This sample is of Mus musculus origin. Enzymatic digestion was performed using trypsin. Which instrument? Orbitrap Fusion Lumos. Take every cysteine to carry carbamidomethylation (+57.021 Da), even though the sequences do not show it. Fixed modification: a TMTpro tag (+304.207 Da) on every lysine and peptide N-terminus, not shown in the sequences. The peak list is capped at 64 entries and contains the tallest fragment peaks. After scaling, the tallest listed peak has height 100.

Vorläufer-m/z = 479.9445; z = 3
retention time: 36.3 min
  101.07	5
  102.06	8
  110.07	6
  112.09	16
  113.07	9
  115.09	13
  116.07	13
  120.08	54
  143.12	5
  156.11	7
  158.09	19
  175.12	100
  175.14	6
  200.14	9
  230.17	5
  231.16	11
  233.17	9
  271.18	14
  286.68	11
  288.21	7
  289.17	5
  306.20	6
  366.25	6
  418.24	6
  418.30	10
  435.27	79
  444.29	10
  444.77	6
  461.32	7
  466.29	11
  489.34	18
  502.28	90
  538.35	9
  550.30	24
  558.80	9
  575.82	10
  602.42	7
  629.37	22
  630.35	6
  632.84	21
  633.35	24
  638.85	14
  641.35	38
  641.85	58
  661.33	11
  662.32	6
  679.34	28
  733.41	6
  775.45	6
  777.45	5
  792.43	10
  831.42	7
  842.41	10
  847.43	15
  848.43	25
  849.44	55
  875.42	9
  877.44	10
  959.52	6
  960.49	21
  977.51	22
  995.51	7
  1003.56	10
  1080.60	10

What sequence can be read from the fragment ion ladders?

Precursor m/z 479.9445, charge 3+, neutral mass 1436.812 Da.

y series (read from the C-terminus; start 19.018, water plus a proton):
y1 175.12: +156.10 = R
y2 288.21: +113.09 = L/I
y3 435.27: +147.06 = F
y4 550.30: +115.03 = D
y5 679.34: +129.04 = E
y6 792.43: +113.09 = L/I
y7 849.44: +57.01 = G
y8 977.51: +128.07 = Q
The whole peptide (MH+) lies 460.31 above the last y ion, matching R with the terminal +304.21

b ladder (N-terminus first), start = proton (1.007):
b1 461.32: +460.31 = R with the terminal +304.21
b(n) 1003.56: +542.24 = a stretch of undetermined residues
Between the last b ion and the whole peptide (MH+ - H2O): 416.25 = a stretch of undetermined residues

The matching sequence is RQGLEDFLR, which has a calculated mass of 1436.806 Da. The mass differences alone cannot distinguish L from I.

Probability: 99%
Identified fragments: 101.07 [Q immonium]; 102.06 [E immonium]; 112.09 [R-NH3 immonium]; 120.08 [F immonium]; 158.09 [y1-NH3]; 175.12 [y1]; 231.16 [b1 2+]; 271.18 [y2-NH3]; 286.68 [b2-NH3 2+]; 288.21 [y2]; 418.24 [y3-NH3]; 435.27 [y3]; 444.77 [b5 2+]; 461.32 [b1]; 502.28 [b6 2+]; 550.30 [y4]; 575.82 [b7 2+]; 629.37 [b3-NH3]; 661.33 [y5-H2O]; 662.32 [y5-NH3]; 679.34 [y5]; 792.43 [y6]; 849.44 [y7]; 960.49 [y8-NH3]; 977.51 [y8]; 1003.56 [b6]